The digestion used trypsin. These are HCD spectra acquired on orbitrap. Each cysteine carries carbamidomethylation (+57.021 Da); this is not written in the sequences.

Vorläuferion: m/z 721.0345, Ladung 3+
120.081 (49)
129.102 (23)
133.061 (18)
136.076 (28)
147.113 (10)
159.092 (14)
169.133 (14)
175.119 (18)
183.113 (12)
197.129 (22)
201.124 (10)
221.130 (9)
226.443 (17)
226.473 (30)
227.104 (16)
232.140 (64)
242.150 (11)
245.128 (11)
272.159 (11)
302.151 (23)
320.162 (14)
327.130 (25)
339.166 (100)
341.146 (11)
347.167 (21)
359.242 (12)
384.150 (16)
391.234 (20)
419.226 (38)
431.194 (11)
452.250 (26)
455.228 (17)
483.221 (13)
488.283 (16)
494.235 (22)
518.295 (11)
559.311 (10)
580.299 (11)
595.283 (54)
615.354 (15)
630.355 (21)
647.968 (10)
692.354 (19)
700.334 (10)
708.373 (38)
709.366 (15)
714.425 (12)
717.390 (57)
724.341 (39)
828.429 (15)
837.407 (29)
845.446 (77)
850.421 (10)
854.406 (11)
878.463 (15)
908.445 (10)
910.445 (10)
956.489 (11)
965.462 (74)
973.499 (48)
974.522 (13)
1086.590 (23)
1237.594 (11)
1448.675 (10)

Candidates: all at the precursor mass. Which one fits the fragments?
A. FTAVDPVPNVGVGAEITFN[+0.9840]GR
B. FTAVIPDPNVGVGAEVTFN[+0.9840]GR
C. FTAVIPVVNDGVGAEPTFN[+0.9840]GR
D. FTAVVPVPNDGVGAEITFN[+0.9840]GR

FTAVVPVPNDGVGAEITFN[+0.9840]GR, option D. Matched b and y fragment ions: 11 for A, 8 for B, 7 for C and 15 for D.

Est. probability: 0.99
Annotated peaks: y9 at 965.462, y2 at 232.140, y5 at 595.283, immonium F at 120.081, y14^2 at 724.341, y6 at 708.373, b4 at 419.226, y7 at 837.407, internal PND at 327.130, b3-H2O at 302.151, y4 at 494.235, y3 at 347.167, a4 at 391.234, y1 at 175.119, internal PNDG at 384.150, b6 at 615.354, b3 at 320.162, internal PNDGV at 483.221, b7 at 714.425, internal TAV at 272.159, b5 at 518.295, y8 at 908.445, a2 at 221.130